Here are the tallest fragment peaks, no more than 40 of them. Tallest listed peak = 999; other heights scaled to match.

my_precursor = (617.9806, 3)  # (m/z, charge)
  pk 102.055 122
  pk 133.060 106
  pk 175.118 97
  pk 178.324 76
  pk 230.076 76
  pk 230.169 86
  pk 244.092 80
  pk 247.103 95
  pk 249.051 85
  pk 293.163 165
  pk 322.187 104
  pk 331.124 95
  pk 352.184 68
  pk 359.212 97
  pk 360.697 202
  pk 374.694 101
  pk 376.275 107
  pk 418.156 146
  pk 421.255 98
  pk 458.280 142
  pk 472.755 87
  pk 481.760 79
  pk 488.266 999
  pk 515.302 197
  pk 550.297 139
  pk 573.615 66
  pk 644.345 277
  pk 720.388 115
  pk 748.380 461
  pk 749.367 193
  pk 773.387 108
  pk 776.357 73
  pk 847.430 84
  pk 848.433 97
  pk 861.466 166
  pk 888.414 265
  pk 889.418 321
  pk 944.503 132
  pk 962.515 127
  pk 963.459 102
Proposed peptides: {"[TMT6plex]-SGNPYITLSSQDINN": 0.90}
Chemical formula: C76[13C]4H127N20[15N]O29 | Calculated mass: 1850.9213 Da | Precursor mass error: -0.7 ppm | Matched intensity: 42% | Order taken from the database: S1-N3, P4-Y5, L8-I13
Fragment ions: y(1) 133.06; y(2)-NH3 230.08; whole tag 230.17; y(2) 247.10; internal-SQD 331.12; internal-SSQD 418.16; b(3) 488.27; a(5) 720.39; b(5) 748.38; b(6) 861.47; b(7)-H2O 944.50; b(7) 962.52

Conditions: Sample species: Mus musculus. Experimental condition: strain: C57BL/6J; material: quadriceps muscle; extract: TiO2 phosphopeptide enrichment (acetyl-lysine flow-through); sex: female; mixed groups: young, aged, aged + Corylin, pooled reference. The protease here was trypsin. Acquisition instrument: Orbitrap Fusion Lumos.